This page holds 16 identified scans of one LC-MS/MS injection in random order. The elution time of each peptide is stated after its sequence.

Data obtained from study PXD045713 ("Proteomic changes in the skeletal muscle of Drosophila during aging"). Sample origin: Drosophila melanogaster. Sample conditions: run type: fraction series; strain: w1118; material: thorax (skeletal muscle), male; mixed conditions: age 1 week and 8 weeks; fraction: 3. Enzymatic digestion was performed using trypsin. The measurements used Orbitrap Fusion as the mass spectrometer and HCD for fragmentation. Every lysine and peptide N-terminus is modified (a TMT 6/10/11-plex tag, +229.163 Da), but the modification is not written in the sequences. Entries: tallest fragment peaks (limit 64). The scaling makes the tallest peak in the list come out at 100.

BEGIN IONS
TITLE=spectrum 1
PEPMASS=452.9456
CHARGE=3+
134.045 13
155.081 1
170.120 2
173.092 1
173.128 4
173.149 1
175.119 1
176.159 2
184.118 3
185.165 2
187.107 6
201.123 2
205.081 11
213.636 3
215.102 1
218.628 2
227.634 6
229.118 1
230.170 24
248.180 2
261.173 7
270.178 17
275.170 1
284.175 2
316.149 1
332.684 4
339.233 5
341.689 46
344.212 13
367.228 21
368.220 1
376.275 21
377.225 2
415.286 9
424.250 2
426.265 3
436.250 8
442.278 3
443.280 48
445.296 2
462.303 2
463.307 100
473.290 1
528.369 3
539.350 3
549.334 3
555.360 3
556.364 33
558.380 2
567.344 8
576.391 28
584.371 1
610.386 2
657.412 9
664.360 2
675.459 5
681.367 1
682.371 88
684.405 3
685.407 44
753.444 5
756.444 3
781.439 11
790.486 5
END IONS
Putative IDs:
- HSIDVISK (99%)
Peak annotations: 173.128 internal-SI-CO; 184.118 b1²⁺; 187.107 internal-DV-CO; 201.123 internal-SI; 215.102 internal-DV; 218.628 b2-H2O²⁺; 227.634 b2²⁺; 229.118 internal-ID; 230.170 cleaved tag; 275.170 b3-H2O²⁺; 284.175 b3²⁺; 316.149 internal-SID; 332.684 b4-H2O²⁺; 339.233 a1; 341.689 b4²⁺; 367.228 b1; 376.275 y1; 426.265 a2; 436.250 b2-H2O; 443.280 y6-H2O²⁺; 445.296 y2-H2O; 463.307 y2; 539.350 a3; 549.334 b3-H2O; 558.380 y3-H2O; 567.344 b3; 576.391 y3; 664.360 b4-H2O; 675.459 y4; 682.371 b4; 753.444 a5; 781.439 b5; 790.486 y5
Retention time: 42.3 min

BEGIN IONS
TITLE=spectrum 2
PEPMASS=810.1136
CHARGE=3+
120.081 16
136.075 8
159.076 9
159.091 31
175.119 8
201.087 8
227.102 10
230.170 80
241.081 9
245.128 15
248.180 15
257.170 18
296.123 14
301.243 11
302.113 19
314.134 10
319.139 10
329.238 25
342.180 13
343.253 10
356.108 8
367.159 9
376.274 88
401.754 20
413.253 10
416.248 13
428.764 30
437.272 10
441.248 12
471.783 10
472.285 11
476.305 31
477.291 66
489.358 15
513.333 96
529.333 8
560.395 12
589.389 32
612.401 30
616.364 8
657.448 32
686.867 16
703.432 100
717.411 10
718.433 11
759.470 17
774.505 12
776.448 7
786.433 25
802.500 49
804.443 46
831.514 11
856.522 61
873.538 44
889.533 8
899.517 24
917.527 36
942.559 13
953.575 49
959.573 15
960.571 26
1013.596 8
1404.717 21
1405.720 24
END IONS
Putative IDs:
- VFLNVASAEEDAPPFVHK (99%)
Peak annotations: 120.081 Imm-F; 159.076 internal-AS; 201.087 internal-AE; 230.170 cleaved tag; 245.128 internal-PF; 257.170 y2²⁺; 301.243 a1; 329.238 b1; 342.180 internal-PPF; 376.274 y1; 428.764 y5²⁺; 441.248 internal-PPFV; 476.305 b2; 477.291 y6²⁺; 513.333 y2; 589.389 b3; 612.401 y3; 703.432 b4; 759.470 y4; 774.505 a5; 802.500 b5; 804.443 prec-NH3³⁺; 856.522 y5; 873.538 b6; 942.559 b7-H2O; 953.575 y6; 960.571 b7; 1013.596 b8-H2O; 1404.717 b11; 1405.720 b11+i
Retention time: 108.8 min

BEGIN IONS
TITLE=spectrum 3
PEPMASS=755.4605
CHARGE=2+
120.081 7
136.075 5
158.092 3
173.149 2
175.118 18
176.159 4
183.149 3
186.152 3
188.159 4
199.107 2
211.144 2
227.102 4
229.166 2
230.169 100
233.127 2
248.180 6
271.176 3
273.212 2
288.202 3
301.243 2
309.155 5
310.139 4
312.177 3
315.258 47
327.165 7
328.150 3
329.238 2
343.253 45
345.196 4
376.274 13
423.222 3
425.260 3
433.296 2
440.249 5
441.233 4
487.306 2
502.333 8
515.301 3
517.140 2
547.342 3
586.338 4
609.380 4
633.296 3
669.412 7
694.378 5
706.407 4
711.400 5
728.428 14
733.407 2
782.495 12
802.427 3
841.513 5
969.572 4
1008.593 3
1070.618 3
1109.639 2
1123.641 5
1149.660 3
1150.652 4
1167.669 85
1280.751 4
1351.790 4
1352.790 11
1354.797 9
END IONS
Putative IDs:
- IPTQLPETLLR (99%)
Peak annotations: 158.092 y1-NH3; 175.118 y1; 183.149 internal-LP-CO; 199.107 internal-PT; 211.144 internal-LP; 227.102 internal-PE; 230.169 cleaved tag; 271.176 y2-NH3; 288.202 y2; 309.155 internal-PTQ-H2O; 310.139 internal-PET-H2O; 315.258 a1; 327.165 internal-PTQ; 328.150 internal-PET; 343.253 b1; 440.249 internal-PTQL; 441.233 internal-LPET; 502.333 y4; 669.412 b4; 711.400 y6-NH3; 728.428 y6; 782.495 b5; 841.513 y7; 969.572 y8; 1008.593 b7; 1070.618 y9; 1109.639 b8; 1149.660 y10-H2O; 1150.652 y10-NH3; 1167.669 y10
Retention time: 106.4 min

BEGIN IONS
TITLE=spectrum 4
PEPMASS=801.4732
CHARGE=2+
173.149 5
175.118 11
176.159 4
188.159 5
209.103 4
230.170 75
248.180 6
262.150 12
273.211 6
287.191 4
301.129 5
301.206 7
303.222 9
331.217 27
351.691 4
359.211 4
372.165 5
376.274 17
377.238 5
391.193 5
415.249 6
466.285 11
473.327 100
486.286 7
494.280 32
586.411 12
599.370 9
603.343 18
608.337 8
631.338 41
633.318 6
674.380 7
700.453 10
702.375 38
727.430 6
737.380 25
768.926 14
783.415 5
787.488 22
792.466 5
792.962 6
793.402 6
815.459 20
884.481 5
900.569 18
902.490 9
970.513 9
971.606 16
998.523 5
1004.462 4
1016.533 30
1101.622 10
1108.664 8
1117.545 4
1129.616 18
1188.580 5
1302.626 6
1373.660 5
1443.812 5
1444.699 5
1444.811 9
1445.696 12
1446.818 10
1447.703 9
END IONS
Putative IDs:
- TYHALSNLPK (99%)
Peak annotations: 209.103 internal-HA; 230.170 cleaved tag; 301.129 internal-YH; 303.222 a1; 331.217 b1; 372.165 internal-YHA; 376.274 y1; 466.285 a2; 473.327 y2; 494.280 b2; 586.411 y3; 603.343 a3; 631.338 b3; 674.380 a4; 700.453 y4; 702.375 b4; 787.488 y5; 792.466 prec-H2O²⁺; 792.962 prec-NH3²⁺; 815.459 b5; 884.481 b6-H2O; 900.569 y6; 902.490 b6; 971.606 y7; 998.523 b7-H2O; 1016.533 b7; 1101.622 a8; 1108.664 y8; 1129.616 b8
Retention time: 49.1 min

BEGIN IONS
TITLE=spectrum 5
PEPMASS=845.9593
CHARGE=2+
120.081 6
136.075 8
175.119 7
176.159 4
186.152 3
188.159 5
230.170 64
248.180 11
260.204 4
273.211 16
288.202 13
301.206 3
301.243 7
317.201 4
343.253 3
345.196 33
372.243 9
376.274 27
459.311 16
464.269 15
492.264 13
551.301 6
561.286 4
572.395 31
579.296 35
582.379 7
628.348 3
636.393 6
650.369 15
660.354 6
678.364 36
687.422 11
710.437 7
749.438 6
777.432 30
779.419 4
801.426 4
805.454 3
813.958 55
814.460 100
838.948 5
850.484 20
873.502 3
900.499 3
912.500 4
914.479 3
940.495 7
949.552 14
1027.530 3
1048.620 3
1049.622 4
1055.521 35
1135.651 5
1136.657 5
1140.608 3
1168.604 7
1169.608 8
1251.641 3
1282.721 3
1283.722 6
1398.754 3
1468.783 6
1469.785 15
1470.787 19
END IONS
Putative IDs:
- DFSVVYDLM(ox)K (99%)
Peak annotations: 120.081 Imm-F; 136.075 Imm-Y; 230.170 cleaved tag; 317.201 a1; 345.196 b1; 376.274 y1; 459.311 y2-CH4SO; 464.269 a2; 492.264 b2; 551.301 a3; 561.286 b3-H2O; 572.395 y3-CH4SO; 579.296 b3; 636.393 y3; 650.369 a4; 660.354 b4-H2O; 678.364 b4; 687.422 y4-CH4SO; 749.438 a5; 777.432 b5; 813.958 prec-CH4SO²⁺; 814.460 prec-CH4SO²⁺+i; 850.484 y5-CH4SO; 912.500 a6; 914.479 y5; 940.495 b6; 949.552 y6-CH4SO; 1027.530 a7; 1048.620 y7-CH4SO; 1055.521 b7; 1135.651 y8-CH4SO; 1136.657 y8-CH4SO+i; 1140.608 a8; 1168.604 b8; 1169.608 b8+i; 1251.641 b9-CH4SO; 1282.721 y9-CH4SO
Retention time: 110.3 min

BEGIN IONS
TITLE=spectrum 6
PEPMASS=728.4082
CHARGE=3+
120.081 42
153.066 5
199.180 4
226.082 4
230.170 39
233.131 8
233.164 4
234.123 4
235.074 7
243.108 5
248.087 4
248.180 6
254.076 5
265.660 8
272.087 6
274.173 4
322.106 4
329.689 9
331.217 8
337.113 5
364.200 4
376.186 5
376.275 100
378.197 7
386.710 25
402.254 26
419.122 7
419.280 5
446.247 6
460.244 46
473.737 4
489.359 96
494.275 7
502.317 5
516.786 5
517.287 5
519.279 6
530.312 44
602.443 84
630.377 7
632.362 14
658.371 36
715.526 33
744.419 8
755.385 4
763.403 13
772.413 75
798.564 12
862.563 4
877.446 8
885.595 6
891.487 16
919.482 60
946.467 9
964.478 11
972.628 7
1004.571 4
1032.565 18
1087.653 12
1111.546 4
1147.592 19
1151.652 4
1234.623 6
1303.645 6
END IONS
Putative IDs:
- TAQQNFIDSSM(ox)ILLK (99%)
Peak annotations: 120.081 Imm-F; 230.170 cleaved tag; 235.074 internal-SM(ox); 243.108 internal-QN; 322.106 internal-SSM(ox); 331.217 b1; 376.186 internal-FID; 376.275 y1; 402.254 b2; 489.359 y2; 502.317 a3; 530.312 b3; 602.443 y3; 630.377 a4; 658.371 b4; 715.526 y4; 744.419 a5; 755.385 b5-NH3; 772.413 b5; 798.564 y5-CH4SO; 862.563 y5; 885.595 y6-CH4SO; 891.487 y13²⁺; 919.482 b6; 972.628 y7-CH4SO; 1004.571 a7; 1032.565 b7; 1087.653 y8-CH4SO; 1147.592 b8; 1151.652 y8; 1234.623 b9; 1303.645 b10-H2O
Retention time: 103.0 min

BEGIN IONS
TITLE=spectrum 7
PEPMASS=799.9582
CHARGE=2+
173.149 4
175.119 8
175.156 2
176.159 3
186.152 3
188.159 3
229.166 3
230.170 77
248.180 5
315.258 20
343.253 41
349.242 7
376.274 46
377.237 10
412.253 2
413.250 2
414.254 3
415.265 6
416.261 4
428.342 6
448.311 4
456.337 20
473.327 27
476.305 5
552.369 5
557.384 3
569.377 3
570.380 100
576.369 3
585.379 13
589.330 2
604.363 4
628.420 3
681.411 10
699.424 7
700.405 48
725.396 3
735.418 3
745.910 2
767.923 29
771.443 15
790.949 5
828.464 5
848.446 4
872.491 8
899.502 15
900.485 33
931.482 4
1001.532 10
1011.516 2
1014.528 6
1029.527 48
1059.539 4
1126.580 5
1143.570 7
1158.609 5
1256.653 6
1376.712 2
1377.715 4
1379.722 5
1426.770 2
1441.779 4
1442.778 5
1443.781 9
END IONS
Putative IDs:
- LIEDAEEPPK (99%)
Peak annotations: 230.170 cleaved tag; 315.258 a1; 343.253 b1; 376.274 y1; 428.342 a2; 456.337 b2; 473.327 y2; 552.369 y3-H2O; 557.384 a3; 570.380 y3; 585.379 b3; 681.411 y4-H2O; 699.424 y4; 700.405 b4; 771.443 b5; 790.949 prec-H2O²⁺; 828.464 y5; 872.491 a6; 899.502 y6; 900.485 b6; 1001.532 a7; 1011.516 b7-H2O; 1014.528 y7; 1029.527 b7; 1126.580 b8; 1143.570 y8; 1256.653 y9
Retention time: 60.1 min

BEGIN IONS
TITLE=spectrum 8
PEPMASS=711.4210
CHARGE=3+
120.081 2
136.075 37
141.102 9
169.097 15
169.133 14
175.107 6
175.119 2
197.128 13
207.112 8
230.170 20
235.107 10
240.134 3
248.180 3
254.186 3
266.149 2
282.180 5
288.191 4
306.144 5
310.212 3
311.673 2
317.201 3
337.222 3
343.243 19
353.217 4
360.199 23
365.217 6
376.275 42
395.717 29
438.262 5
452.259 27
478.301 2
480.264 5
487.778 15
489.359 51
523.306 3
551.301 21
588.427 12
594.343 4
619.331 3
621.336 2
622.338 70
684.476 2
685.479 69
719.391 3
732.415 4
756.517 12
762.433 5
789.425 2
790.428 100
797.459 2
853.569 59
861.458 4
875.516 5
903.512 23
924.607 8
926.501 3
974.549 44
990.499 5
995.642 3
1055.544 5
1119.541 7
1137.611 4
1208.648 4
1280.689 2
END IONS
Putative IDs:
- SYAAPAIAYAAPAPVIK (99%)
Peak annotations: 136.075 Imm-Y; 141.102 internal-AP-CO; 169.097 internal-AP; 169.133 internal-PV-CO; 197.128 internal-PV; 207.112 internal-YA-CO; 230.170 cleaved tag; 235.107 internal-YA; 240.134 internal-AAP; 266.149 internal-PAP; 282.180 internal-PAI; 306.144 internal-YAA; 310.212 internal-PVI; 317.201 b1; 343.243 y4²⁺; 353.217 internal-APAI; 365.217 internal-PAPV; 376.275 y1; 478.301 internal-PAPVI; 480.264 b2; 489.359 y2; 523.306 a3; 551.301 b3; 588.427 y3; 594.343 a4; 622.338 b4; 685.479 y4; 719.391 b5; 756.517 y5; 762.433 a6; 790.428 b6; 853.569 y6; 875.516 a7; 903.512 b7; 924.607 y7; 974.549 b8; 995.642 y8; 1137.611 b9; 1208.648 b10
Retention time: 100.7 min

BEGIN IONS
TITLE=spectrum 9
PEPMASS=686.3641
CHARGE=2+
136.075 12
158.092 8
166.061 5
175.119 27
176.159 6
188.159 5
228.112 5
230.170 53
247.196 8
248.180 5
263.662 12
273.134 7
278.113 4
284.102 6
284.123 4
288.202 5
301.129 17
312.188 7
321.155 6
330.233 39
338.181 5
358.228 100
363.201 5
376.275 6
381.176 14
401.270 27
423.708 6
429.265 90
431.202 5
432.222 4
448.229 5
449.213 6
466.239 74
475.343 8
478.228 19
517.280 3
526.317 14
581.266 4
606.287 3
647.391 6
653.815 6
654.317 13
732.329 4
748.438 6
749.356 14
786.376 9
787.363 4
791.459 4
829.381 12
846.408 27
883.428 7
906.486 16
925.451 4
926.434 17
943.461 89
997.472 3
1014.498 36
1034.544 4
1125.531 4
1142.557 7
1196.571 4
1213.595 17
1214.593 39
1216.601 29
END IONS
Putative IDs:
- QAPPPADQYR (99%)
Peak annotations: 136.075 Imm-Y; 158.092 y1-NH3; 175.119 y1; 230.170 cleaved tag; 284.123 internal-PAD; 321.155 y2-NH3; 330.233 a1; 338.181 y2; 358.228 b1; 363.201 internal-APPP; 381.176 internal-PPAD; 401.270 a2; 423.708 y7²⁺; 429.265 b2; 448.229 y3-H2O; 449.213 y3-NH3; 466.239 y3; 478.228 internal-PPPAD; 526.317 b3; 581.266 y4; 606.287 internal-PPPADQ; 732.329 y6-NH3; 749.356 y6; 791.459 b6; 829.381 y7-NH3; 846.408 y7; 906.486 b7; 925.451 y8-H2O; 926.434 y8-NH3; 943.461 y8; 997.472 y9-NH3; 1014.498 y9; 1034.544 b8
Retention time: 29.5 min

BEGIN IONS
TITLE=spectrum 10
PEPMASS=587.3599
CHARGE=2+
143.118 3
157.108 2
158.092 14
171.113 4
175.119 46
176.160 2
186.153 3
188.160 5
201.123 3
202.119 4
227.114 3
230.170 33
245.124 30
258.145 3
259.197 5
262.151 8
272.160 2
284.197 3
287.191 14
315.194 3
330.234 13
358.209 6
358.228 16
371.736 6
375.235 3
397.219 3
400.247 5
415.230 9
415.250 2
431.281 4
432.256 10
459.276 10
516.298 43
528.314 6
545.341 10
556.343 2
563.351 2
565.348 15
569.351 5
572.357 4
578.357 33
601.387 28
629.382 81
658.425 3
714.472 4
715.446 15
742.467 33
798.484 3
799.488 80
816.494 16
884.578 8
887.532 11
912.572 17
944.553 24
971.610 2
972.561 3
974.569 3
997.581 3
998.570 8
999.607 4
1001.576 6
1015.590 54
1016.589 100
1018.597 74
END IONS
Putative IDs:
- GATGILGLSR (99%)
Peak annotations: 143.118 internal-GI-CO; 157.108 y1-H2O; 158.092 y1-NH3; 171.113 internal-GI; 175.119 y1; 201.123 internal-LS; 230.170 cleaved tag; 245.124 y2-NH3; 258.145 internal-GLS; 259.197 a1; 262.151 y2; 272.160 internal-TGI; 284.197 internal-GIL; 287.191 b1; 330.234 a2; 358.209 y3-NH3; 358.228 b2; 375.235 y3; 415.230 y4-NH3; 431.281 a3; 432.256 y4; 459.276 b3; 516.298 b4; 528.314 y5-NH3; 545.341 y5; 578.357 prec-H2O²⁺; 601.387 a5; 629.382 b5; 658.425 y6; 714.472 a6; 715.446 y7; 742.467 b6; 798.484 y8-H2O; 799.488 b7; 816.494 y8; 884.578 a8; 887.532 y9; 912.572 b8; 971.610 a9; 999.607 b9
Retention time: 62.0 min

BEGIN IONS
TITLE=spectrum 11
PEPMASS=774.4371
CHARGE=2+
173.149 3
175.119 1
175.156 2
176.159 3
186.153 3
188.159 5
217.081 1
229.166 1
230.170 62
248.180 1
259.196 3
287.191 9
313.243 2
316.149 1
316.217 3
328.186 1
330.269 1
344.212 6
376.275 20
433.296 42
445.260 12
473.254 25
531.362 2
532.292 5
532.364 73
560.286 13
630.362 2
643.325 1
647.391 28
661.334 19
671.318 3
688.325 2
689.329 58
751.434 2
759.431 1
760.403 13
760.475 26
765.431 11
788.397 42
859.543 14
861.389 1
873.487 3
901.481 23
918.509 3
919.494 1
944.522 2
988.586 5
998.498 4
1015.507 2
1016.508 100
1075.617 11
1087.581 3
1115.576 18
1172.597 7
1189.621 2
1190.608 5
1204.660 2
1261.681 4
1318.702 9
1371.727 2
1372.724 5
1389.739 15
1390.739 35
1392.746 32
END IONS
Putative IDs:
- GGESEVLDVGK (99%)
Peak annotations: 217.081 internal-ES; 230.170 cleaved tag; 259.196 a1; 287.191 b1; 316.149 internal-SEV; 316.217 a2; 328.186 internal-VLD; 344.212 b2; 376.275 y1; 433.296 y2; 445.260 a3; 473.254 b3; 532.292 a4; 532.364 y3; 560.286 b4; 630.362 y4-NH3; 647.391 y4; 661.334 a5; 671.318 b5-H2O; 689.329 b5; 760.403 a6; 760.475 y5; 765.431 prec-H2O²⁺; 788.397 b6; 859.543 y6; 873.487 a7; 901.481 b7; 988.586 y7; 998.498 b8-H2O; 1016.508 b8; 1075.617 y8; 1087.581 a9; 1115.576 b9; 1172.597 b10; 1204.660 y9; 1261.681 y10
Retention time: 53.7 min

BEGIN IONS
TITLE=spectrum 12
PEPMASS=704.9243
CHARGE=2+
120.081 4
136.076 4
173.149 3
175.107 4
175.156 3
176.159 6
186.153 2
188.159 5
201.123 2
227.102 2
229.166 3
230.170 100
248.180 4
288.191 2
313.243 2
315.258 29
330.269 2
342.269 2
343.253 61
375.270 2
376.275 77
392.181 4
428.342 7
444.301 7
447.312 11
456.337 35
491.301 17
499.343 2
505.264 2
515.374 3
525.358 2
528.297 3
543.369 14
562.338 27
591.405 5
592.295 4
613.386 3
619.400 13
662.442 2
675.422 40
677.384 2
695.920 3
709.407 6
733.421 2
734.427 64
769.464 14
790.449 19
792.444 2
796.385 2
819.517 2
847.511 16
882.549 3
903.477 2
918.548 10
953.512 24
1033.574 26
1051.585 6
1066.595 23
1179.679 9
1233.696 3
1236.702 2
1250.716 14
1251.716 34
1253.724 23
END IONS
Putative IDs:
- LLYDLADK (99%)
Peak annotations: 136.076 Imm-Y; 230.170 cleaved tag; 315.258 a1; 343.253 b1; 376.275 y1; 392.181 internal-LYD; 428.342 a2; 456.337 b2; 491.301 y2; 505.264 internal-LYDL; 562.338 y3; 591.405 a3; 619.400 b3; 675.422 y4; 695.920 prec-H2O²⁺; 734.427 b4; 790.449 y5; 819.517 a5; 847.511 b5; 918.548 b6; 953.512 y6; 1033.574 b7; 1066.595 y7
Retention time: 97.6 min

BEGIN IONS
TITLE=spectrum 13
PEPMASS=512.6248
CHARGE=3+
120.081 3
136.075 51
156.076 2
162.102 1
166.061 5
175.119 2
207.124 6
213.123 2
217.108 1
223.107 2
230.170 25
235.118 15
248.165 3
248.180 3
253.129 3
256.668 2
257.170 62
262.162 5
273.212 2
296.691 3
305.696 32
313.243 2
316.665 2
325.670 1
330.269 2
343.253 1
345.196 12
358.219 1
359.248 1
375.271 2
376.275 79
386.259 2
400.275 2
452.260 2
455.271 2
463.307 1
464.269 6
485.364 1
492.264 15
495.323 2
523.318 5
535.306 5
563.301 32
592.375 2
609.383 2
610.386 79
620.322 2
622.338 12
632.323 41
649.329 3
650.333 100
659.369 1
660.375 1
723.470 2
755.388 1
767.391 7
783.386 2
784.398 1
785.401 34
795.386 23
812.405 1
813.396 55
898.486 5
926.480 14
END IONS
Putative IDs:
- DFASYLPHK (99%)
Peak annotations: 120.081 Imm-F; 136.075 Imm-Y; 207.124 internal-PH-CO; 230.170 cleaved tag; 235.118 internal-PH; 257.170 y2²⁺; 305.696 y3²⁺; 345.196 b1; 359.248 y1-NH3; 376.275 y1; 464.269 a2; 492.264 b2; 495.323 y2-H2O; 535.306 a3; 563.301 b3; 592.375 y3-H2O; 610.386 y3; 622.338 a4; 632.323 b4-H2O; 650.333 b4; 723.470 y4; 785.401 a5; 795.386 b5-H2O; 813.396 b5; 898.486 a6; 926.480 b6
Retention time: 73.0 min

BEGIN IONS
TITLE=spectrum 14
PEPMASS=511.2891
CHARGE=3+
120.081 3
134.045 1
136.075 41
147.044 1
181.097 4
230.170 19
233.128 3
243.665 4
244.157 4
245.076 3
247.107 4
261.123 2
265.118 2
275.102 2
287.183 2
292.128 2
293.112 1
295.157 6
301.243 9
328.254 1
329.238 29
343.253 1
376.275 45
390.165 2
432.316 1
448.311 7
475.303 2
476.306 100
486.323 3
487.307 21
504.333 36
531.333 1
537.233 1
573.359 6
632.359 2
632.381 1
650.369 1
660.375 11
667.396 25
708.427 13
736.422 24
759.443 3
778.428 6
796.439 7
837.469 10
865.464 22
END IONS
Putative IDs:
- VFPYEYQK (99%)
Peak annotations: 120.081 Imm-F; 136.075 Imm-Y; 230.170 cleaved tag; 233.128 internal-PY-CO; 244.157 y2-NH3²⁺; 261.123 internal-PY; 265.118 internal-YE-CO; 275.102 internal-YE-H2O; 292.128 internal-YQ; 293.112 internal-YE; 301.243 a1; 329.238 b1; 376.275 y1; 390.165 internal-PYE; 448.311 a2; 476.306 b2; 486.323 y2-H2O; 487.307 y2-NH3; 504.333 y2; 537.233 internal-FPYE; 573.359 b3; 650.369 y3-NH3; 667.396 y3; 708.427 a4; 736.422 b4; 778.428 y4-H2O; 796.439 y4; 837.469 a5; 865.464 b5
Retention time: 73.3 min

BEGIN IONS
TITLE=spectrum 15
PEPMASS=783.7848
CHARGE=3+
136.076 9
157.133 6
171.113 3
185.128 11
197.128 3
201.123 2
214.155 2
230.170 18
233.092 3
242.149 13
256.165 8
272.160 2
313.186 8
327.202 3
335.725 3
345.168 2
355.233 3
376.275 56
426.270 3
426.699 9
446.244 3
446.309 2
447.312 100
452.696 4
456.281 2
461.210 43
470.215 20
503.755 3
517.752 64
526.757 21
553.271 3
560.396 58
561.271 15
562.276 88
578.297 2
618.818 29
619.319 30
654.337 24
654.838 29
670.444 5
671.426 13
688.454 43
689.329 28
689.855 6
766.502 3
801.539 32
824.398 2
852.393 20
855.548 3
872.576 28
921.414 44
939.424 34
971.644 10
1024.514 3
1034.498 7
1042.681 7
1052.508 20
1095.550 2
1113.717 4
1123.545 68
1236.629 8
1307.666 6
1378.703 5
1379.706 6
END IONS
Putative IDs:
- TDDQYSLAIAAVALQLAK (99%)
Peak annotations: 136.076 Imm-Y; 157.133 internal-LA-CO; 171.113 internal-AV; 185.128 internal-LA; 201.123 internal-SL; 214.155 internal-LQ-CO; 230.170 cleaved tag; 242.149 internal-LQ; 256.165 internal-AIA; 272.160 internal-SLA; 313.186 internal-ALQ; 327.202 internal-AIAA; 355.233 internal-LQL; 376.275 y1; 426.270 internal-ALQL; 446.244 b2; 447.312 y2; 560.396 y3; 561.271 b3; 670.444 y4-H2O; 671.426 y4-NH3; 688.454 y4; 689.329 b4; 801.539 y5; 824.398 a5; 852.393 b5; 855.548 y6-NH3; 872.576 y6; 921.414 b6-H2O; 939.424 b6; 971.644 y7; 1024.514 a7; 1034.498 b7-H2O; 1042.681 y8; 1052.508 b7; 1095.550 a8; 1113.717 y9; 1123.545 b8; 1236.629 b9; 1307.666 b10; 1378.703 b11; 1379.706 b11+i
Retention time: 143.4 min

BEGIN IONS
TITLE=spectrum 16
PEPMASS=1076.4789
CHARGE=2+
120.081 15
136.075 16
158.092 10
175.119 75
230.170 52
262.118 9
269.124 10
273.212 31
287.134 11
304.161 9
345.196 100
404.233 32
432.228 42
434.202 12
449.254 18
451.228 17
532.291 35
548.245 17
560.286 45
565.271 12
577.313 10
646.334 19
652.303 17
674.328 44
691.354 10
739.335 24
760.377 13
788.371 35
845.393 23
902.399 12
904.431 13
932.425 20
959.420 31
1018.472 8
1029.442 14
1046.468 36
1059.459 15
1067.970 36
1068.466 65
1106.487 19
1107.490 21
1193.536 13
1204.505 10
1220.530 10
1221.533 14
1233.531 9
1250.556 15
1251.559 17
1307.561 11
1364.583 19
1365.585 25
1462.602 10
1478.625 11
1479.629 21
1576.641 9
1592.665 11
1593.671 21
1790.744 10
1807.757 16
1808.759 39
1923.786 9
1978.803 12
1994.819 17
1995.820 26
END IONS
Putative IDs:
- DSQNNGSNFGYSSNFER (99%)
Peak annotations: 120.081 Imm-F; 136.075 Imm-Y; 158.092 y1-NH3; 175.119 y1; 230.170 cleaved tag; 262.118 internal-NF; 287.134 y2-NH3; 304.161 y2; 345.196 b1; 404.233 a2; 432.228 b2; 434.202 y3-NH3; 451.228 y3; 532.291 a3; 548.245 y4-NH3; 560.286 b3; 565.271 y4; 646.334 a4; 652.303 y5; 674.328 b4; 739.335 y6; 760.377 a5; 788.371 b5; 845.393 b6; 902.399 y7; 904.431 a7; 932.425 b7; 959.420 y8; 1018.472 a8; 1029.442 b8-NH3; 1046.468 b8; 1067.970 prec-NH3²⁺; 1068.466 prec-NH3²⁺+i; 1106.487 y9; 1107.490 y9+i; 1193.536 b9; 1220.530 y10; 1221.533 y10+i; 1233.531 b10-NH3; 1250.556 b10; 1251.559 b10+i; 1307.561 y11; 1364.583 y12; 1365.585 y12+i; 1478.625 y13; 1592.665 y14; 1790.744 y16-NH3; 1807.757 y16
Retention time: 38.9 min